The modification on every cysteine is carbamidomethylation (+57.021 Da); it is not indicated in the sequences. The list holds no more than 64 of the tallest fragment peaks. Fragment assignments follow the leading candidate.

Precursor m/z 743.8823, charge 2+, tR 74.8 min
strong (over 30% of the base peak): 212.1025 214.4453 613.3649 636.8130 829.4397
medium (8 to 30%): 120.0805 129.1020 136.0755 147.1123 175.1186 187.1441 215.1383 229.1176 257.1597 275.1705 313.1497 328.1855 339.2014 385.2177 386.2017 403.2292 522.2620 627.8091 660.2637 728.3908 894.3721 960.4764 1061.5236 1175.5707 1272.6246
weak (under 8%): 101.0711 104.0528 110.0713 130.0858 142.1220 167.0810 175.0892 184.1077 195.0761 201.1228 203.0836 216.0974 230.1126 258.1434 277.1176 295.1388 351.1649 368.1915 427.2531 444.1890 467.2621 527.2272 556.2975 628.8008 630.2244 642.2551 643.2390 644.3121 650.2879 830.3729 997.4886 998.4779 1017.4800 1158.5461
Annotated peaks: y1 +K 147.1123, y2 +Q 275.1705, y3 +Q 403.2292, y5 +PL 613.3649, y6 +D 728.3908, y7 +T 829.4397, y8 +M 960.4764, y9 +T 1061.5236, y10 +N 1175.5707, y11 +P 1272.6246, y11^2 636.8130, b2 +LT 215.1383, y1-H2O 129.1020, y1-NH3 130.0858, y2-H2O 257.1597, y2-NH3 258.1434, y3-H2O 385.2177, y3-NH3 386.2017, y9-H2O^2 522.2620, y10-NH3 1158.5461, y11-H2O^2 627.8091, a2 187.1441, int PN-CO 184.1077, int PN 212.1025, int NT 216.0974, int TPN-H2O 295.1388, int TPN 313.1497, int PLQ 339.2014, int PNTM 444.1890, int PLQQ 467.2621, int PNTMTD 660.2637, imm Q 101.0711, imm M 104.0528
Candidates, best first:
1. LTPNTMTDPLQQK (0.99)
Formula: C63H107N17O22S | Error: +0.2 ppm | Intensity explained: 72% | Cleavages seen: 10 of 12 | Residues the ladder does not order: L1-T2, P9-L10

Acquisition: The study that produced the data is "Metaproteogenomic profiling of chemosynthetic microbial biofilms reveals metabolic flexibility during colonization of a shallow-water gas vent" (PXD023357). Sample conditions: organism: microbial mat metagenome (Epsilon- and Gammaproteobacteria); material: filamentous microbial biofilm; setting: shallow-water marine gas vent, about 3 m depth; extract: total protein, Laemmli buffer and urea, in-gel trypsin digest; method: label-free nanoLC-MS/MS, C18, Q Exactive HF, data-dependent acquisition. Enzymatic digestion was performed using trypsin.